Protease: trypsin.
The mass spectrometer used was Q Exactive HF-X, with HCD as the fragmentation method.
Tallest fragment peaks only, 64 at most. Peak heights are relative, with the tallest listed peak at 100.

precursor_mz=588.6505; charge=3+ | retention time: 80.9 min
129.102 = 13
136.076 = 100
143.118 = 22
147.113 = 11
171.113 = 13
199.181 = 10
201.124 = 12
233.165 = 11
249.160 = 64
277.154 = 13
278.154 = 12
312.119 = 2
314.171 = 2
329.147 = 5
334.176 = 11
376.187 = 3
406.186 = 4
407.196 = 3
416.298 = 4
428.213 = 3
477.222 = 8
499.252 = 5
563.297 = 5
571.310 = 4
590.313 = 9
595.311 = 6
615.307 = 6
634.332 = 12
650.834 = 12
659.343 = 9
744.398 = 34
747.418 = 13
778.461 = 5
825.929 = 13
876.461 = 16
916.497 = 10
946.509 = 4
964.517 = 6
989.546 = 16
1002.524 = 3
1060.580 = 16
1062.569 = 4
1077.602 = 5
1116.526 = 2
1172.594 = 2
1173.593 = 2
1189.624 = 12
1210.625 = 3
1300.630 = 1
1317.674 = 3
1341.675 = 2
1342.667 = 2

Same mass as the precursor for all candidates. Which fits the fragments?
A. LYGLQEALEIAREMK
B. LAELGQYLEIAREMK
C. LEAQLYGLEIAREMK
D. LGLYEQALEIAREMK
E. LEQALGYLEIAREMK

Best fit: A
For the b and y ions, the match counts are 17 for A, 10 for B, 10 for C, 13 for D and 9 for E.

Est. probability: 99%
What each peak is:
| m/z | ion |
|---|---|
| 129.102 | y1-H2O |
| 136.076 | immonium Y |
| 143.118 | internal-GL-CO |
| 147.113 | y1 |
| 171.113 | internal-GL |
| 249.160 | a2 |
| 277.154 | b2 |
| 278.154 | y2 |
| 314.171 | internal-EAL |
| 329.147 | internal-QEA |
| 334.176 | b3 |
| 407.196 | y3 |
| 428.213 | internal-GLQE |
| 563.297 | y4 |
| 595.311 | y10^2 |
| 634.332 | y5 |
| 650.834 | y11-NH3^2 |
| 659.343 | y11^2 |
| 744.398 | y13^2 |
| 747.418 | y6 |
| 825.929 | y14^2 |
| 876.461 | y7 |
| 989.546 | y8 |
| 1060.580 | y9 |
| 1172.594 | y10-NH3 |
| 1173.593 | y10-NH3 13C |
| 1189.624 | y10 |
| 1317.674 | y11 |